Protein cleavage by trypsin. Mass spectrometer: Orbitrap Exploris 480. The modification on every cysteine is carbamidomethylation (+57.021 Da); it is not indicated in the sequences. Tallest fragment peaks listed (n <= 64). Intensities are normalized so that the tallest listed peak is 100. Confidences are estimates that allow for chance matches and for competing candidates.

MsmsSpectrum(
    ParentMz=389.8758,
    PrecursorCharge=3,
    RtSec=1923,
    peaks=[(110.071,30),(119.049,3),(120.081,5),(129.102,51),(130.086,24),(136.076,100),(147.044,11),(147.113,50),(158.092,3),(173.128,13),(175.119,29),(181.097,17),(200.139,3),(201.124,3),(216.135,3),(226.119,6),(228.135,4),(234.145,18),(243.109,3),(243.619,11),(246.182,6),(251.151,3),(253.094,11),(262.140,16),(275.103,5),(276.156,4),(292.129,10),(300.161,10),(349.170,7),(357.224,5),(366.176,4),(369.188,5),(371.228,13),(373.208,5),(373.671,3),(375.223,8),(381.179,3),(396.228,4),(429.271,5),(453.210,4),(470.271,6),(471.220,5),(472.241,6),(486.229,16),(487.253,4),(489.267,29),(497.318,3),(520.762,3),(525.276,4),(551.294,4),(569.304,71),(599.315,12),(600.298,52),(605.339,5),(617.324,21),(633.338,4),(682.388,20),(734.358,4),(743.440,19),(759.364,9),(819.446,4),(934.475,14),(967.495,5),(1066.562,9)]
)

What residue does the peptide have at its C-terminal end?
Residue: lysine (K).

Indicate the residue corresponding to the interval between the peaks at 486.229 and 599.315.
For a gap of 113.086, the match is leucine or isoleucine (L/I), with residue mass 113.084.

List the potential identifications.
TVRPDIHDSK (almost certain, 99%)

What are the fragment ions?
[(147.11, "y1"), (234.15, "y2"), (349.17, "y3"), (486.23, "y4"), (243.62, "y4²⁺"), (599.32, "y5"), (300.16, "y5²⁺"), (967.50, "y8"), (1066.56, "y9"), (201.12, "b2"), (357.22, "b3"), (569.30, "b5"), (682.39, "b6"), (819.45, "b7"), (934.48, "b8"), (129.10, "y1-H2O"), (130.09, "y1-NH3"), (216.14, "y2-H2O"), (525.28, "y9-NH3²⁺"), (551.29, "b5-H2O"), (173.13, "a2"), (366.18, "int. DIH"), (369.19, "int. RPD"), (453.21, "int. IHDS"), (110.07, "imm(H)")]